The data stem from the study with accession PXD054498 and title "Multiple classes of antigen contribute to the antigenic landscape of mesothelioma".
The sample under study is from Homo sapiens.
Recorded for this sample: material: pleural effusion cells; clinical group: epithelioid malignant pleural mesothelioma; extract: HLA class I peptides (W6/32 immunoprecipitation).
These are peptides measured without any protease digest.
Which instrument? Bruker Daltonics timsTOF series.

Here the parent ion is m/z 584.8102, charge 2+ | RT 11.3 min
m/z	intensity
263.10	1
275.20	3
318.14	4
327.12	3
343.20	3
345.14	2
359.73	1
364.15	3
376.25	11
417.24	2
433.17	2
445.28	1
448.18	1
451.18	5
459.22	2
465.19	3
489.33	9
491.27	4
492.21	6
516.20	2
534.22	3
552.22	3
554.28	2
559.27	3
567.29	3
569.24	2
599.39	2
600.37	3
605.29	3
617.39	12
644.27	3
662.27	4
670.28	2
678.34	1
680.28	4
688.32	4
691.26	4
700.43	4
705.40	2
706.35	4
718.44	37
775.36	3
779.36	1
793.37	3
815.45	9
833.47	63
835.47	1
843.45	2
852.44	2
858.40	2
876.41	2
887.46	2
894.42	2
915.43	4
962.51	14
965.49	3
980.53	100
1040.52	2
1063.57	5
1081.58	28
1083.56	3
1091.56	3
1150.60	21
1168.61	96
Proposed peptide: STFDTQITKK [99%]
Chemical formula: C51H85N13O18
Calculated mass: 1167.6136 Da
Bond coverage: 8 of 9
Organism: Homo sapiens
Neutral mass: 1167.606 Da
Annotated peaks: 275.20 is y2; 318.14 is b3-H2O; 327.12 is int(DTQ-H2O); 343.20 is int(TQI); 345.14 is int(DTQ); 359.73 is y6 2+; 364.15 is int(TFD); 376.25 is y3; 417.24 is y7 2+; 433.17 is b4-H2O; 451.18 is b4; 465.19 is int(TFDT); 489.33 is y4; 492.21 is int(FDTQ); 534.22 is b5-H2O; 552.22 is b5; 599.39 is y5-H2O; 600.37 is y5-NH3; 617.39 is y5; 662.27 is b6-H2O; 680.28 is b6; 700.43 is y6-H2O; 718.44 is y6; 775.36 is b7-H2O; 793.37 is b7; 815.45 is y7-H2O; 833.47 is y7; 876.41 is b8-H2O; 894.42 is b8; 962.51 is y8-H2O; 980.53 is y8; 1063.57 is y9-H2O; 1081.58 is y9; 1168.61 is parent